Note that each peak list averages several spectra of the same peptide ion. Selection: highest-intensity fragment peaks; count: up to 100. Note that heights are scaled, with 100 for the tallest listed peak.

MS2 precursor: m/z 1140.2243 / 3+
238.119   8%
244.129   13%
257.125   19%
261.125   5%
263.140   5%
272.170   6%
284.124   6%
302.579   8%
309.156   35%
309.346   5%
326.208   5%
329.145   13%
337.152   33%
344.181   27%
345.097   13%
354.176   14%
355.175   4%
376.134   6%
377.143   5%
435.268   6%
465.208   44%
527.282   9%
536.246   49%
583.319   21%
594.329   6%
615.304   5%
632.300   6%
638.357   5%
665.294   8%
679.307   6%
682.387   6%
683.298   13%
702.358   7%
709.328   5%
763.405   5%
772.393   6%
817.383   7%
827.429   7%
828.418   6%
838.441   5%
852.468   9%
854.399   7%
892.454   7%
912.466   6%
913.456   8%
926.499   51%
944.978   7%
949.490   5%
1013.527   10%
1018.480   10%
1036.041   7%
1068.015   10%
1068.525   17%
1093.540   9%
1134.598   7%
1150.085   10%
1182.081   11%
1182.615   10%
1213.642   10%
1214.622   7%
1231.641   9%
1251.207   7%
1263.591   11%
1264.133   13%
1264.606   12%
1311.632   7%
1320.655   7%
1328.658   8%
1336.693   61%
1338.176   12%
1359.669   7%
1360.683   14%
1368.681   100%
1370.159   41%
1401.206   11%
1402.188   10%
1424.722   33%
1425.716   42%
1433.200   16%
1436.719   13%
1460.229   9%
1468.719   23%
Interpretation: EPGAQAEPLYLDVM[Oxidation]TALAEAFNNGERETLPR
Conf.: 0.90
Not ruled out: none close
Molecular formula: C148H232N40O51S
Calculated mass: 3417.6511 Da
Bonds covered: 11 of 30
Explained peaks: [(257.13, "int GAQ"), (272.17, "y2"), (284.12, "b3"), (329.15, "int QAE"), (337.15, "b4-H2O"), (344.18, "int ETL"), (354.18, "int PGAQ"), (355.18, "int PGAQ isotope"), (465.21, "b5-H2O"), (527.28, "y9-H2O++"), (536.25, "b6-H2O"), (665.29, "b7-H2O"), (683.30, "b7"), (702.36, "y12++"), (944.98, "y17++"), (1018.48, "y18++"), (1036.04, "y19-CH4SO++"), (1068.02, "y19++"), (1068.53, "y19++ isotope"), (1150.09, "y21-CH4SO++"), (1182.08, "y21++"), (1263.59, "y22++"), (1311.63, "y23-NH3++"), (1336.69, "y24-CH4SO++"), (1359.67, "y24-H2O++"), (1368.68, "y24++"), (1401.21, "y25-CH4SO++"), (1433.20, "y25++"), (1436.72, "y26-CH4SO++"), (1460.23, "y26-NH3++"), (1468.72, "y26++")]

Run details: The biological source of the sample is Escherichia coli. Fragmentation | HCD.